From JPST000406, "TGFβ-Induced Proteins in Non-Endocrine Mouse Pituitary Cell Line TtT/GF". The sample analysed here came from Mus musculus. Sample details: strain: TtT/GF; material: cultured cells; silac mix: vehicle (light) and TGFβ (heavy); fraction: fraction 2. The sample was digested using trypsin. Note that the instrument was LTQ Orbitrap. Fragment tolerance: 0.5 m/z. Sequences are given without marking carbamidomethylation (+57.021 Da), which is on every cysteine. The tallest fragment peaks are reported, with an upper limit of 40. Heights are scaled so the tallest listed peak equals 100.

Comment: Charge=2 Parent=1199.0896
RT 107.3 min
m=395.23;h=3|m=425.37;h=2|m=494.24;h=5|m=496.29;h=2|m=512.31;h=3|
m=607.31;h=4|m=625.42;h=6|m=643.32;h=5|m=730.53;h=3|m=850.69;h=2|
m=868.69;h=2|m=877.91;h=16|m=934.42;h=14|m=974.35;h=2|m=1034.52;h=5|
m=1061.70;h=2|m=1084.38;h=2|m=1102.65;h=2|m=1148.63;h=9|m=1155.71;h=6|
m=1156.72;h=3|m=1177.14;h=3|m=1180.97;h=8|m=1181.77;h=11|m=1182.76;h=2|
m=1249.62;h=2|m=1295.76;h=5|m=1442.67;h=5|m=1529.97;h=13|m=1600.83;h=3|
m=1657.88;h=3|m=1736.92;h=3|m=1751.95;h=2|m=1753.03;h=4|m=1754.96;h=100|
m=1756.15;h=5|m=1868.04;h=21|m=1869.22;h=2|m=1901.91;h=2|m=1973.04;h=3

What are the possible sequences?
ETVTVLPGASFFSSDESFAMIR(+6.02)
Reliability: 99%

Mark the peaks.
m/z 425.37: y3
m/z 496.29: y4
m/z 730.53: y6
m/z 1061.70: y9
m/z 1148.63: y10
m/z 1295.76: y11
m/z 1442.67: y12
m/z 1529.97: y13
m/z 1600.83: y14
m/z 1657.88: y15
m/z 1754.96: y16
m/z 877.91: y16^2+
m/z 1868.04: y17
m/z 934.42: y17^2+
m/z 1034.52: y19^2+
m/z 1084.38: y20^2+
m/z 868.69: b9
m/z 1102.65: b11
m/z 1249.62: b12
m/z 1901.91: b18
m/z 1973.04: b19
m/z 512.31: b5-H2O
m/z 850.69: b9-H2O
m/z 1756.15: y16 13C
m/z 1869.22: y17 13C